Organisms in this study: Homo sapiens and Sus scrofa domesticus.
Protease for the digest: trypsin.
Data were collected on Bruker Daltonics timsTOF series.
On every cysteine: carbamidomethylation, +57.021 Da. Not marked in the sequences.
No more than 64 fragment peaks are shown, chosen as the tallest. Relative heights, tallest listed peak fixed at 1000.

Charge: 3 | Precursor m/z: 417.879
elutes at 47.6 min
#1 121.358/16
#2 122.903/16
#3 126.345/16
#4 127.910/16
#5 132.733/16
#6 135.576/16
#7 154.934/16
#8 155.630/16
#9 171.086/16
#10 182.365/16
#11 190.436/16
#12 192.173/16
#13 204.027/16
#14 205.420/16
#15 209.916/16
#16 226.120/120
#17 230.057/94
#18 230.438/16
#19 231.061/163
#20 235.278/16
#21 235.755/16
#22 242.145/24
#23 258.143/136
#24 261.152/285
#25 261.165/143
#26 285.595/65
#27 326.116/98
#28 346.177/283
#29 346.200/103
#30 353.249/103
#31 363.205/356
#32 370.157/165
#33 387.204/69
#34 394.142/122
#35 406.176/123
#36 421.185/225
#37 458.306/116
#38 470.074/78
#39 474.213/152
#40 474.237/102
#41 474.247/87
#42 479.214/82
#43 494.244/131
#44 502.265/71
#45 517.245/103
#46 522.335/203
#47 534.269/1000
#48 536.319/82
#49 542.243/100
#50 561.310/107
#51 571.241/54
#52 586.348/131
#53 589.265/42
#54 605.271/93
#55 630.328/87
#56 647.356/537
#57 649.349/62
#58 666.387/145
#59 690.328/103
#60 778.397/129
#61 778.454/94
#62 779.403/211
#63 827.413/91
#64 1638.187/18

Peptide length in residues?
10 amino acid residues.

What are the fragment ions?
y2 (261.15), b3 (346.18), int ILC (387.20), y3 (421.19), b4 (474.24), y4-17 (517.25), y4 (534.27), b5 (605.27), y5-17 (630.33), y5 (647.36), y6 (778.40)

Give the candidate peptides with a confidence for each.
TMLQMILCNK
Certainty: 0.99

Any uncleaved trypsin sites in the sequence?
There are none.